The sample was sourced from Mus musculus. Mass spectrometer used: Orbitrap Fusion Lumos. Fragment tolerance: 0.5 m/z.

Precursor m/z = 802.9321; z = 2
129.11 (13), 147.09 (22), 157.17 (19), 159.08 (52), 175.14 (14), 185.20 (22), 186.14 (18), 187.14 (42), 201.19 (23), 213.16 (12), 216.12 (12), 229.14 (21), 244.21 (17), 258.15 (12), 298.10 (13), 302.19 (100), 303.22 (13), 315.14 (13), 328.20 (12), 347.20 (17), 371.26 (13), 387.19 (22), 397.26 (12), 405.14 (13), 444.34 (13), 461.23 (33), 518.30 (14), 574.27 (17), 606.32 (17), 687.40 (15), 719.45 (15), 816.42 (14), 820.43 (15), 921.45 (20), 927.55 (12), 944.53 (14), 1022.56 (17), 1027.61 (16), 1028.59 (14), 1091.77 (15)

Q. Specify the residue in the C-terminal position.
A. K, lysine.

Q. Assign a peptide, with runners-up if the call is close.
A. SVDLVM[Oxidation]QELINTVK
Est. probability: 0.99

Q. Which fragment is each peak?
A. 147.09 -> y1+; 347.20 -> y3+; 461.23 -> y4+; 574.27 -> y5+; 687.40 -> y6+; 816.42 -> y7+; 944.53 -> y8+; 187.14 -> b2+; 302.19 -> b3+; 129.11 -> y1-H2O+; 229.14 -> y2-NH3+; 397.26 -> b4-H2O+; 159.08 -> a2+; 387.19 -> a4+

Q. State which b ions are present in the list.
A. b2 and b3.

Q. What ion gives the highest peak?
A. The m/z 302.19 peak is b3+, meaning the first 3 residues (SVD), charge 1+.

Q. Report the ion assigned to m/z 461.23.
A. m/z 461.23 is y4+: the last 4 residues (NTVK), charge 1+.